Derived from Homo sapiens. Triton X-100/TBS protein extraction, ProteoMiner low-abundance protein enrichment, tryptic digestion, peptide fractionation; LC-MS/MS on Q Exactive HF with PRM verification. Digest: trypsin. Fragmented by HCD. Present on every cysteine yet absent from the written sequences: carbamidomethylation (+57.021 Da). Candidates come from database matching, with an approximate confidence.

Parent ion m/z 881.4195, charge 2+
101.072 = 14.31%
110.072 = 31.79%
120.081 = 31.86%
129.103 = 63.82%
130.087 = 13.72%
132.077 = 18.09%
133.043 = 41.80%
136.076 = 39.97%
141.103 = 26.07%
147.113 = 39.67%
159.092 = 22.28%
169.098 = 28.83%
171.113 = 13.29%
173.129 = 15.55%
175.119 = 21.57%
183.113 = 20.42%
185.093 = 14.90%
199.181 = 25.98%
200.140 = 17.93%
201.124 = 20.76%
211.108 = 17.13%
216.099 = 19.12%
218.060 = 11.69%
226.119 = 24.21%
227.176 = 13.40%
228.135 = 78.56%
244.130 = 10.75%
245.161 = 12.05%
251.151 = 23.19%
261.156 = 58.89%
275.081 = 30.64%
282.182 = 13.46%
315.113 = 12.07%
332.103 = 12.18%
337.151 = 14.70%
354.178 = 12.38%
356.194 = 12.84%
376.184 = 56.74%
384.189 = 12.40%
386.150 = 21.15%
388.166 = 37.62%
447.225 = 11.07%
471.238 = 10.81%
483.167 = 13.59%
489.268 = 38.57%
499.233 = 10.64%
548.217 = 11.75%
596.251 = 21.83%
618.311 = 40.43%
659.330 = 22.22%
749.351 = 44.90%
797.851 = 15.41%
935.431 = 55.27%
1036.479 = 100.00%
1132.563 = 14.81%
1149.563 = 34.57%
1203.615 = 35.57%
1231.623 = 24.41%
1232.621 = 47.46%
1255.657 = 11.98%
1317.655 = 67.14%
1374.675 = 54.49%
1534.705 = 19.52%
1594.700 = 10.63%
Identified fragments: y1 147.113, y2 261.156, y3 376.184, y4 489.268, y5 618.311, y6 749.351, y7 935.431, y8 1036.479, y9 1149.563, y11 1317.655, y11^2 659.330, y12 1374.675, y13 1534.705, b2 228.135, b3 388.166, y1-H2O 129.103, y1-NH3 130.087, y2-NH3 244.130, b2-NH3 211.108, b6-NH3 596.251, a2 200.140, internal PA-CO 141.103, internal PA 169.098, internal CG 218.060, internal GPA 226.119, internal NC 275.081, internal PAL 282.182, internal CGP 315.113, internal NCG 332.103, internal CGPA 386.150, internal TWME 548.217, immonium C(cam) 133.043, immonium W 159.092
Suggested sequence: INCGPALTWMEIDNK (near certain, 99%)
PTMs: only the fixed ones; Mass error: +1.1 ppm; Explained intensity: 66%; Bonds covered: 12 of 14; Protein: Rho GTPase-activating protein 32 (ARHGAP32, A7KAX9); Residues: 230-244; Taxon: Homo sapiens; Precursor neutral mass: 1760.824 Da; Stretches of unproven order: I1-N2, P5-A6